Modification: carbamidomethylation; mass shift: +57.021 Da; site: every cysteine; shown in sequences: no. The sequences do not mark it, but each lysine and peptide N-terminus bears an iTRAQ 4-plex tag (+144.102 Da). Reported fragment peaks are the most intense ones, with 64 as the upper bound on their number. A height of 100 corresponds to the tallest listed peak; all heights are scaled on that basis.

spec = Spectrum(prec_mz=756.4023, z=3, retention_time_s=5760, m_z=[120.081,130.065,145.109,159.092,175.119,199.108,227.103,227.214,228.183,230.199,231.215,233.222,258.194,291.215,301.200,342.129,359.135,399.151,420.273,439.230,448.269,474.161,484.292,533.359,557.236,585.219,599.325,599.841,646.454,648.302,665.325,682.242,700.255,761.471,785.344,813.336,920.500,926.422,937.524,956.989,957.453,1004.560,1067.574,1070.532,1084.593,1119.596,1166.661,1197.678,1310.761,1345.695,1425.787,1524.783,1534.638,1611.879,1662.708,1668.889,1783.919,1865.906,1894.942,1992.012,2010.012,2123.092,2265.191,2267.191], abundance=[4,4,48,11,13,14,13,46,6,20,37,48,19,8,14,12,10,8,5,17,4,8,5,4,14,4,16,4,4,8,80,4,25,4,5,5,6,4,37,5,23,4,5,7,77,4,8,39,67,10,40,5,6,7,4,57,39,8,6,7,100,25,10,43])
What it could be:
#1 LPEN[+0.9840]GWDLLFKPEYTR 99%
Mods: deamidation on N4
Formula: C101[13C]6H159N23[15N]2O29
Precursor error: -1.2 ppm
Precursor neutral mass: 2266.185 Da
Explained peaks:
y1 175.119
y3 439.230
y5 665.325
y6 937.524
y7 1084.593
y8 1197.678
y9 1310.761
y10 1425.787
y11 1611.879
y12 1668.889
y13 1783.919
y14²⁺ 956.989
y15 2010.012
b1 258.194
b3 484.292
b7 957.453
b8 1070.532
y5-NH3 648.302
y6-NH3 920.500
y7-NH3 1067.574
y14-H2O 1894.942
a1 230.199
precursor 2267.191
internal PE-CO 199.108
internal PE 227.103
internal PEN[+0.9840] 342.129
internal N[+0.9840]GW 359.135
internal PEN[+0.9840]G 399.151
internal FK 420.273
internal N[+0.9840]GWD 474.161
internal LFK 533.359
internal PEN[+0.9840]GWD 700.255
immonium F 120.081
immonium W 159.092
cleaved tag 145.109

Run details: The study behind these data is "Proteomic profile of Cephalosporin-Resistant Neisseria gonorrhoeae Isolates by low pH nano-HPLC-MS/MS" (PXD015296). This one is from Neisseria gonorrhoeae. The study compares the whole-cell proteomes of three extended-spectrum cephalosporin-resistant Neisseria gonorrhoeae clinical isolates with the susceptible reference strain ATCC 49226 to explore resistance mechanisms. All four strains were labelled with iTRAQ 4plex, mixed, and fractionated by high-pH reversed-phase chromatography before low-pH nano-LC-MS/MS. Sample conditions: material: cells; medium: GC agar; time: 20 h growth; extract: whole-cell lysate, tryptic peptides; itraq channels: reference strain ATCC 49226 (114) and three cephalosporin-resistant clinical isolates (115, 116, 117). Protease used: trypsin. Instrument used: Q Exactive.